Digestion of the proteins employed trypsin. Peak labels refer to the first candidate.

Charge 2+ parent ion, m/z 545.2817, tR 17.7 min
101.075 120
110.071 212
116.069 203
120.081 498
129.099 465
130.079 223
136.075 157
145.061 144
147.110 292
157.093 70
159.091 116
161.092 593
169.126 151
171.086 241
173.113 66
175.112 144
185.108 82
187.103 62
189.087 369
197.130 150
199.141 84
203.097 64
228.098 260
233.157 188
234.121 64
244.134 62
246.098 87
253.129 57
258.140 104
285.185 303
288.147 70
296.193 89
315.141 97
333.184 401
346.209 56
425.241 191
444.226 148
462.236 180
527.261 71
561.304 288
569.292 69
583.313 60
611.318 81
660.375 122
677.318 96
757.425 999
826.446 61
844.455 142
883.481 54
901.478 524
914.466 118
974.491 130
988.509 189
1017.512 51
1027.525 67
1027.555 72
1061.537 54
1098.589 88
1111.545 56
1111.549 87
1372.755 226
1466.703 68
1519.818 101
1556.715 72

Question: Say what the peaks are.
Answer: 147.110 -> y1 +K, 462.236 -> y3 +EW, 561.304 -> y4 +V, 660.375 -> y5 +V, 757.425 -> y6 +P, 844.455 -> y7 +S, 901.478 -> y8 +G, 988.509 -> y9 +S, 189.087 -> b2 +TS, 444.226 -> y3-H2O, 826.446 -> y7-H2O, 228.098 -> b3-H2O, 161.092 -> a2, 145.061 -> SG internal, 197.130 -> PV internal, 425.241 -> PVVE internal, 611.318 -> PVVEW internal, 159.091 -> imm W

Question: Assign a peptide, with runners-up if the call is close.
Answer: TSGSPVVEWK
Match confidence: 99%
Next best: nothing close
Likely also present: IFSGNRPTTSILAQK, 3+, precursor 544.97. Ions: 346.209 -> y3, 1061.537 -> b10, 1372.755 -> y13, 1519.818 -> y14